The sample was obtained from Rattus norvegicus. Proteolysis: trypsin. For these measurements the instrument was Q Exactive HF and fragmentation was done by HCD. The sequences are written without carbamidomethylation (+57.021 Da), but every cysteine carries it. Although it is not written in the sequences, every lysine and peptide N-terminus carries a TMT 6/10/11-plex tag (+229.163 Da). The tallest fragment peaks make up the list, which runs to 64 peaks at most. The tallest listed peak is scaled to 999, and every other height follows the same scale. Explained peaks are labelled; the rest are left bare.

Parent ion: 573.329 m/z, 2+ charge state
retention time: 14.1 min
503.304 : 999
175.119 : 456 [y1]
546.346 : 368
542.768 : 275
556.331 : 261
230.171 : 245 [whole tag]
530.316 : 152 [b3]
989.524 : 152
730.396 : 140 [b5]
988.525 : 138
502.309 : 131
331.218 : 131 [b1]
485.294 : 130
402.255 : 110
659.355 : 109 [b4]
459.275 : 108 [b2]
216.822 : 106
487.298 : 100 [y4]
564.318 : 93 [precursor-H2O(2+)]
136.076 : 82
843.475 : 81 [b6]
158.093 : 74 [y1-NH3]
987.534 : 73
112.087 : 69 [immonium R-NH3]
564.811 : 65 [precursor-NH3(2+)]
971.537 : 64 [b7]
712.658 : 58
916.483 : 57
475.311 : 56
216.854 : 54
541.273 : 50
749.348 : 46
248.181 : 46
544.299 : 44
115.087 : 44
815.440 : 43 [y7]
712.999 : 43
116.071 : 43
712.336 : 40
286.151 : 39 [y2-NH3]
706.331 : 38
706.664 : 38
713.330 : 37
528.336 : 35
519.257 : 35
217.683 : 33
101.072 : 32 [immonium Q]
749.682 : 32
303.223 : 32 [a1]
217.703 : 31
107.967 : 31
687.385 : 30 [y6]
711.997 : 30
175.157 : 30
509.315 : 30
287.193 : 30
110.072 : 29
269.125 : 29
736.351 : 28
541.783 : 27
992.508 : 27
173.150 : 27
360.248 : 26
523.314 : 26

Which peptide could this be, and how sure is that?
TQAEALQR
ID confidence: 0.99

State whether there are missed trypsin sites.
No missed sites.

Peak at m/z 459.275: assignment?
Assignment for m/z 459.275: b2, i.e. the first 2 residues (TQ), charge 1+.

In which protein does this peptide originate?
Immunity-related GTPase Q (Irgq, A0ABK0M2S5), residues 290 to 297 (shared; other genes: 1).

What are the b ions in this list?
b1, b2, b3, b4, b5, b6 and b7.